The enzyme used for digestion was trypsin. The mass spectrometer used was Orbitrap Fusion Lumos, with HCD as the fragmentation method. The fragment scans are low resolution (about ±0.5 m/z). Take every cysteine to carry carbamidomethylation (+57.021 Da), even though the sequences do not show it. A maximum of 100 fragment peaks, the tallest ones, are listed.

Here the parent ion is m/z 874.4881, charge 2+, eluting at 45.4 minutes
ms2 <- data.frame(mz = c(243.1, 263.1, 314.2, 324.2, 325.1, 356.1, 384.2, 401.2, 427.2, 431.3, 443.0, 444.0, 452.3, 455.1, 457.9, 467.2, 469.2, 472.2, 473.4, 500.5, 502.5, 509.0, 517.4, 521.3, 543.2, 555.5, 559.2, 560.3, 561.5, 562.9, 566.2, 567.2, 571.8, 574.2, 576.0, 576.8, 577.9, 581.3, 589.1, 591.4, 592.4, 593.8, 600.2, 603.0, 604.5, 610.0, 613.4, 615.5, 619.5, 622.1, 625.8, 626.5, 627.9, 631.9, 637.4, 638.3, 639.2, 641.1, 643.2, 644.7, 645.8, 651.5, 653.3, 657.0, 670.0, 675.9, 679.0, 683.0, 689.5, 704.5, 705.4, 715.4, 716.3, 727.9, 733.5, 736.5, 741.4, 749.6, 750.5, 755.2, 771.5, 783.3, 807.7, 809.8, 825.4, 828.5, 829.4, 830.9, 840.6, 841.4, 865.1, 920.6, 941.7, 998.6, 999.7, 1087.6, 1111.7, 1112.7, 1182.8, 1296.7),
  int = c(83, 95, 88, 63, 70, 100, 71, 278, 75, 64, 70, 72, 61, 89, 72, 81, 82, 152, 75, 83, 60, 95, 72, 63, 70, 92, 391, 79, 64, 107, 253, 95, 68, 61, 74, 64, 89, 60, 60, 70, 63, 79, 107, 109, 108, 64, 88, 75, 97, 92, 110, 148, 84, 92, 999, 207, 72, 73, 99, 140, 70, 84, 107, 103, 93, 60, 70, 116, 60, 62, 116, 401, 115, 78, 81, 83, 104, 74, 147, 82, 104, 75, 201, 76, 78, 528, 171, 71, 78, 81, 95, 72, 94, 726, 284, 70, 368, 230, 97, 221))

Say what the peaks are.
401.2	y3 +PER
472.2	y4 +A
559.2	y5 +S
715.4	y7 +GV
828.5	y8 +L
941.7	y9 +I
998.6	y10 +G
1111.7	y11 +L
1182.8	y12 +A
1296.7	y13 +N
324.2	b3 +(pyro)-QVI
452.3	b4 +Q
566.2	b5 +N
637.4	b6 +A
750.5	b7 +L
920.6	b9 +GI
384.2	y3-NH3
560.3	y5 isotope
567.2	b5 isotope
638.3	b6 isotope
716.3	y7 isotope
829.4	y8 isotope
999.7	y10 isotope
1112.7	y11 isotope

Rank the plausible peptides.
(pyro)-QVIQNALGILGVSAPER [99%]